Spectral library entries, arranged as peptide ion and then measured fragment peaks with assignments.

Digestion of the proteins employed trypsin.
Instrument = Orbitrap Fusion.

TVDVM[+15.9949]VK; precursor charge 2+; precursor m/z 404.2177
-----
173.128; 100 [a2]
501.241; 42
607.310; 42 [y5]
543.313; 31 [y5-CH4SO]
386.214; 25
272.171; 21
174.054; 16
362.138; 15 [int. DVM[+15.9949]]
201.123; 12 [b2]
271.071; 12
175.118; 10
129.102; 10 [y1-H2O]
146.060; 9
255.145; 8
492.284; 8 [y4]
393.216; 7 [y3]
201.066; 6
101.071; 6
176.584; 6
278.113; 5
246.181; 5 [y2]
298.139; 5 [b3-H2O]
147.112; 4 [y1]
329.218; 4 [y3-CH4SO]
428.286; 4 [y4-CH4SO]
369.189; 4
105.066; 4
128.107; 4
173.448; 3
136.075; 3
706.378; 3 [y6]
215.102; 3
155.118; 3
325.122; 3
642.380; 3 [y6-CH4SO]
130.086; 3 [y1-NH3]
299.066; 3
461.206; 3 [int. VDVM[+15.9949]]
187.107; 2
351.153; 2
306.108; 2
334.128; 2
185.055; 2
144.053; 2
247.111; 2
359.200; 2
702.288; 2
288.098; 2
115.050; 2
719.305; 2
276.865; 2
259.080; 2
183.113; 2 [b2-H2O]
110.060; 1
484.214; 1
191.081; 1
533.304; 1
110.071; 1
219.116; 1
202.050; 1
610.256; 1
397.205; 1 [b4-H2O]
342.640; 1
555.806; 1
-----
Probability: 99%

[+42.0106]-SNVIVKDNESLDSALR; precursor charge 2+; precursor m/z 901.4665
-----
343.161; 100 [b3]
1247.621; 64 [y11]
1119.525; 61 [y10]
456.245; 61 [b4]
1346.688; 58 [y12]
315.166; 31 [a3]
892.959; 31 [precursor-NH3++]
446.272; 30 [y4]
1459.773; 26 [y13]
1004.499; 26 [y9]
624.315; 20 [y11++]
892.458; 19 [precursor-H2O++]
730.391; 18 [y13++]
226.081; 17 [b2-H2O]
673.850; 17 [y12++]
761.416; 14 [y7]
555.313; 12 [b5]
244.092; 12 [b2]
173.425; 10
798.435; 10 [b7]
1356.660; 9 [b12]
779.923; 7 [y14++]
890.456; 6 [y8]
561.299; 6 [y5]
175.118; 6 [y1]
1102.527; 5
1230.591; 4 [y11-NH3]
795.417; 4
1041.524; 4 [b9]
1199.679; 4
912.471; 3 [b8]
836.946; 3 [y15++]
1346.317; 3
795.082; 3
1329.651; 3 [y12-NH3]
875.693; 3
883.947; 3
875.425; 3
483.081; 3
428.250; 3 [a4]
795.754; 3
228.171; 3 [int. VK]
1071.516; 3
875.174; 2
722.357; 2 [b13++]
830.760; 2
870.938; 2
1229.608; 2 [y11-H2O]
186.124; 2
874.926; 2
1132.492; 2
325.152; 2 [b3-H2O]
1627.801; 2 [b15]
1003.514; 2
1437.098; 2
880.953; 2
830.427; 2
1028.045; 2
880.469; 2
884.464; 2
483.160; 2
877.438; 2
1328.700; 2
587.735; 2
-----
Probability: 99%

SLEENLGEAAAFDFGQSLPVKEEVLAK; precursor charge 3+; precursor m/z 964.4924
-----
1372.702; 100
1103.570; 92 [y21++]
1010.541; 45 [y19++]
173.128; 36 [a2]
456.245; 36
975.522; 36 [y18++ M+1]
1371.703; 33
357.177; 32 [int. ENL]
939.499; 29 [y17++]
1012.602; 27 [y9]
173.451; 24
1075.556; 23 [y20++ M+1]
343.161; 22 [int. EAAA]
975.022; 21 [y18++]
1161.126; 19
442.230; 18
201.123; 18 [b2]
686.337; 17 [b6]
1217.134; 16 [y23++]
1160.116; 15 [y22++]
330.166; 15 [b3]
904.992; 15
772.946; 14 [y14++]
1282.153; 13
355.124; 13
555.322; 13
1281.616; 13
244.092; 13 [int. EN]
556.223; 13 [b5-NH3]
1212.694; 13
199.179; 13
903.995; 13 [y16++]
1397.797; 12 [y13]
830.448; 12 [y15++]
1155.567; 12
1075.049; 12 [y20++]
920.439; 12
1095.062; 12 [y21-NH3++]
1471.777; 12
218.149; 12 [y2]
556.317; 12
1282.672; 11
1346.173; 11 [y25++]
669.318; 10 [b6-NH3]
1033.516; 10
1659.900; 10 [y15]
1026.511; 10
483.181; 10
904.482; 10
1398.773; 9
927.413; 9
1544.832; 9
227.175; 9
938.465; 9
1126.065; 9
331.233; 9 [y3]
1106.467; 9
1337.644; 8 [b25++]
795.474; 8
185.165; 8
483.259; 8
929.463; 8
1037.506; 8
958.824; 8 [precursor-NH3+++]
-----
Probability: 99%

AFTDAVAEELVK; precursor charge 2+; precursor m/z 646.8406
-----
688.387; 100 [y6]
191.118; 97 [a2]
1074.566; 77 [y10]
787.456; 68 [y7]
219.113; 50 [b2]
120.081; 48 [imm(F)]
858.493; 46 [y8]
973.519; 44 [y9]
637.836; 27 [precursor-H2O++]
617.352; 20 [y5]
288.119; 18 [int. TDA]
602.317; 17 [y11-H2O++]
320.161; 15 [b3]
217.082; 14 [int. TD]
488.308; 14 [y4]
488.216; 13 [b5-H2O]
506.226; 12 [b5]
147.113; 12 [y1]
587.281; 11 [b6-H2O]
246.181; 11 [y2]
359.266; 10 [y3]
435.188; 10 [b4]
542.281; 10
528.782; 9 [y10-H2O++]
443.214; 9 [int. AEEL]
417.177; 8 [b4-H2O]
829.395; 7
249.123; 7 [int. FT]
270.108; 7 [int. TDA-H2O]
578.298; 6
359.155; 6
364.151; 6 [int. FTD]
130.086; 6 [y1-NH3]
330.129; 5 [int. AEE]
728.345; 5
478.230; 5 [a5]
716.310; 5
387.188; 4 [int. TDAV]
458.224; 4
605.292; 4 [b6]
489.228; 4
1084.555; 4
221.128; 4 [int. FT-CO]
440.213; 3
460.218; 3
341.182; 3
629.328; 3
1056.555; 3 [y10-H2O]
560.273; 3
372.177; 3 [int. EEL]
199.071; 3 [int. TD-H2O]
201.087; 3 [int. AE]
286.139; 3 [int. DAV]
916.401; 3 [b9-H2O]
346.139; 3 [int. FTD-H2O]
461.206; 3
189.087; 3 [int. TD-CO]
274.156; 3
369.178; 3
1085.539; 3
534.255; 3
429.200; 3 [int. VAEE]
641.350; 3
514.289; 3
-----
Probability: 99%